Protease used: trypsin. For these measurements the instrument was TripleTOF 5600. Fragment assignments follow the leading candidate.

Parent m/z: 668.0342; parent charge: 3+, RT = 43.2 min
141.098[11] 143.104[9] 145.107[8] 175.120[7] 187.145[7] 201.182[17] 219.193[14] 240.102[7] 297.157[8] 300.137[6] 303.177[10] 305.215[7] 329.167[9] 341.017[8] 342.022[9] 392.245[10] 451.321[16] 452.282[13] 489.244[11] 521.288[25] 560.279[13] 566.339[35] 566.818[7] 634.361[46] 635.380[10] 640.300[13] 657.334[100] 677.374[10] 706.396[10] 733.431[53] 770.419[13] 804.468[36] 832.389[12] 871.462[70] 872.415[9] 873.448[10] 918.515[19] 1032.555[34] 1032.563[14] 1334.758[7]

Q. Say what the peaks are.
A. 175.120 = y(1), 303.177 = y(2), 489.244 = y(4), 560.279 = y(5), 657.334 = y(6), 329.167 = y(6)++, 770.419 = y(7), 871.462 = y(8), 392.245 = b(1), 521.288 = b(2), 634.361 = b(3), 733.431 = b(4), 804.468 = b(5), 918.515 = b(6), 1032.563 = b(7), 640.300 = y(6)-NH3, 305.215 = intact tag

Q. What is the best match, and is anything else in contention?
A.
1. [+304.2054]-SELVANNVTLPAGEQR: near certain

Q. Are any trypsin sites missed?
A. None were missed.

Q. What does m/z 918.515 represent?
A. The identity of the m/z 918.515 peak is b(6): the first 6 residues (SELVAN), charge 1+.

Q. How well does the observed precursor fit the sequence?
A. The calculated value is m/z 668.0339, and the resulting error is +0.5 ppm.

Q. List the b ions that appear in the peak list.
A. b1, b2, b3, b4, b5, b6 and b7.